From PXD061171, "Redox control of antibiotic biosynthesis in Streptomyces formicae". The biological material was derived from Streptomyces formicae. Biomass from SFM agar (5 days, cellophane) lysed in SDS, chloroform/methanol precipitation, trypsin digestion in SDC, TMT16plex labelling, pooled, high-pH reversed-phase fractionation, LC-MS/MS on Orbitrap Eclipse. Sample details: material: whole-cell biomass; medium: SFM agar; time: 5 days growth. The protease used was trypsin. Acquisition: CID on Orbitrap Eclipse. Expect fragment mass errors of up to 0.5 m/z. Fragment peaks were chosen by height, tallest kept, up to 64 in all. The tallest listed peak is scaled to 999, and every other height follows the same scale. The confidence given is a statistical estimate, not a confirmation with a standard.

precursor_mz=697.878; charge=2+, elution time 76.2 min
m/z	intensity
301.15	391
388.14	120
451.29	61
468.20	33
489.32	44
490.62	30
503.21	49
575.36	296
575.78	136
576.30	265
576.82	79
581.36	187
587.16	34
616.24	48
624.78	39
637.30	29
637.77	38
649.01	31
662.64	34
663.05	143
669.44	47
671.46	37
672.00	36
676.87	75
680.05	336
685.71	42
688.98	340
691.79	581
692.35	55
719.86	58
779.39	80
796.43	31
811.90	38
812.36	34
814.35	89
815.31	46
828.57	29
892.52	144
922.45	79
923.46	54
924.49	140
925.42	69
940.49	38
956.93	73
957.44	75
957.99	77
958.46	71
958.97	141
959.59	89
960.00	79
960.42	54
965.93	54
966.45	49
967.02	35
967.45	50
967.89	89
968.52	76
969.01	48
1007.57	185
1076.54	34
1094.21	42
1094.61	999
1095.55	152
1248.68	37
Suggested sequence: (+304.21)-YLPTLDSPGQ, 99%
Chemical formula: C57[13C]7H100N12[15N]2O20; Monoisotopic mass: 1393.7414 Da; Matched intensity: 42%; Cleavages seen: 7 of 9; Measured neutral mass: 1393.741 Da
Fragment annotation: 301.15 = y3, 388.14 = y4, 468.20 = b1, 503.21 = y5, 581.36 = b2, 616.24 = y6, 688.98 = p-H2O²⁺, 779.39 = b4, 796.43 = y8-H2O, 814.35 = y8, 815.31 = y8 iso1, 892.52 = b5, 1007.57 = b6, 1076.54 = b7-H2O, 1094.61 = b7, 1095.55 = b7 iso1, 1248.68 = b9